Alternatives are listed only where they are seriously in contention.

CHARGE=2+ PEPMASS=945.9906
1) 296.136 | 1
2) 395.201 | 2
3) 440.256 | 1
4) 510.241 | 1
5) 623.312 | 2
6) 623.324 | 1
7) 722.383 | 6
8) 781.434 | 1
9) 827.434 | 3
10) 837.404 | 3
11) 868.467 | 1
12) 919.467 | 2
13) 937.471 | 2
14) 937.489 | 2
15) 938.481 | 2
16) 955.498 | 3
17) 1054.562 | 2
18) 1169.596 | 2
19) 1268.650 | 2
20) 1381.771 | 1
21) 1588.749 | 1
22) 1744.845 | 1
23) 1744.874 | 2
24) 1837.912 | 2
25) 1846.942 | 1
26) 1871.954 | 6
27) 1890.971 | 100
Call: THGVDLVDVSSGGNIHGVK
Probability: 99%
Precursor mass error: +3.8 ppm
Intensity explained: 89%
Cleavages seen: 12 of 18
Taxon: Chryseobacterium nematophagum
Precursor neutral mass: 1889.967 Da
Order taken from the database: T1-G3, G12-I15, G17-V18
Assigned peaks: parent (1890.971), b7 (722.383), b8 (837.404), y10 (955.498), b6 (623.312), y12 (1169.596), b18 (1744.874), y11 (1054.562), y13 (1268.650), y10-NH3 (938.481), b4 (395.201), parent-NH3++ (937.471), y10-H2O (937.489), y4 (440.256), b5 (510.241), y9 (868.467), y8 (781.434), b16 (1588.749), y14 (1381.771), b3 (296.136)

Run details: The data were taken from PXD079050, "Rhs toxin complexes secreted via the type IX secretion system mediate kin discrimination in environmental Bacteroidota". The material is from Chryseobacterium nematophagum. Recorded for this sample: material: culture supernatant (secreted proteins); time: overnight culture; extract: TCA precipitation. Digest: trypsin. Spectra were acquired on timsTOF HT.